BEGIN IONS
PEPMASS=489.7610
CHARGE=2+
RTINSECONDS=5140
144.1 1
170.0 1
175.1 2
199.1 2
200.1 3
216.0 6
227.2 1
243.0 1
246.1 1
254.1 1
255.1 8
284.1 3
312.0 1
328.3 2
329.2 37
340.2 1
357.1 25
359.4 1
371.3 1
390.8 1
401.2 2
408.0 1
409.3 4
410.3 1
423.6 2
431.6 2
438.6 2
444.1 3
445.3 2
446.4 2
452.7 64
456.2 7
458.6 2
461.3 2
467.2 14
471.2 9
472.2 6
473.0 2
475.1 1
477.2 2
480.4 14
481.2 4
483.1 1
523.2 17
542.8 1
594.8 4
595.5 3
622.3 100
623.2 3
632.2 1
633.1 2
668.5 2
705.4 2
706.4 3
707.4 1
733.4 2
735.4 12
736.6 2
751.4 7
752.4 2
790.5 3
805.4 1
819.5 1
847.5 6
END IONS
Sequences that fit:
1. (+57.02)-WLVNYAR, 0.90
Formula: C46H67N13O11; Calculated monoisotopic mass: 977.5083 Da; Precursor mass error: -0.9 ppm; Explained intensity: 50%; Cleavages seen: 5 of 6; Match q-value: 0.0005; From protein: Small ribosomal subunit protein uS7 (rpsG, P21469); Species: Bacillus subtilis; Order taken from the database: A6-R7
Peak annotations: a1+ 216.0; a2+ 329.2; b2+ 357.1; y3+ 409.3; y3+ 13C 410.3; b3+ 456.2; y4+ 523.2; y5+ 622.3; y5+ 13C 623.2; b5+ 733.4; y6+ 735.4

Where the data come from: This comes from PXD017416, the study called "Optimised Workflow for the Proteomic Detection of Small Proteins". Species of origin: Bacillus subtilis subsp. subtilis str. 168. Sample conditions: strain: 168 trp+; material: cells; extract: trypsin digest; method: LTQ Orbitrap Elite, CID. The digest was prepared with trypsin. Acquired with CID fragmentation. Expect fragment mass errors of up to 0.5 m/z.